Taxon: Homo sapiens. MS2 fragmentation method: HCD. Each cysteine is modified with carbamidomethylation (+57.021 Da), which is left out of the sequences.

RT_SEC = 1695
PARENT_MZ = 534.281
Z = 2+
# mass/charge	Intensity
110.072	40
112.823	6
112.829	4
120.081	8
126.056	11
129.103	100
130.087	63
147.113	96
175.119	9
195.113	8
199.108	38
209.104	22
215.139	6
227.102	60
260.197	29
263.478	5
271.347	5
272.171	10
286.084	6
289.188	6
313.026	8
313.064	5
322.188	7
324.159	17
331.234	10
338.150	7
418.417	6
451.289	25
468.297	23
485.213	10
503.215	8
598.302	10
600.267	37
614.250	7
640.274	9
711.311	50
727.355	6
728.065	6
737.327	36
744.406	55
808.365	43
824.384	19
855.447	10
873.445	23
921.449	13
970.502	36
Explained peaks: 110.07 (immonium H), 120.08 (immonium F), 129.10 (y(1)-H2O), 130.09 (y(1)-NH3), 147.11 (y(1)), 195.11 (b(2)), 199.11 (internal PE-CO), 209.10 (internal HA), 227.10 (internal PE), 260.20 (y(2)), 322.19 (internal HAI), 324.16 (b(3)), 331.23 (y(3)), 468.30 (y(4)), 485.21 (internal FEHA), 503.22 (internal PEFE), 600.27 (b(5)), 640.27 (internal PEFEH), 711.31 (internal PEFEHA), 737.33 (b(6)), 744.41 (y(6)), 808.37 (b(7)), 873.45 (y(7)), 921.45 (b(8)), 970.50 (y(8))
Top hit: PPEFEHAIK 99%
PTMs: none | Molecular formula: C50H74N12O14 | Bonds covered: 7 of 8 | Source protein: T-complex protein 11-like protein 2 (TCP11L2, Q8N4U5) | Residues: 123-131 | Taxon: Homo sapiens | Residues the ladder does not order: F4-E5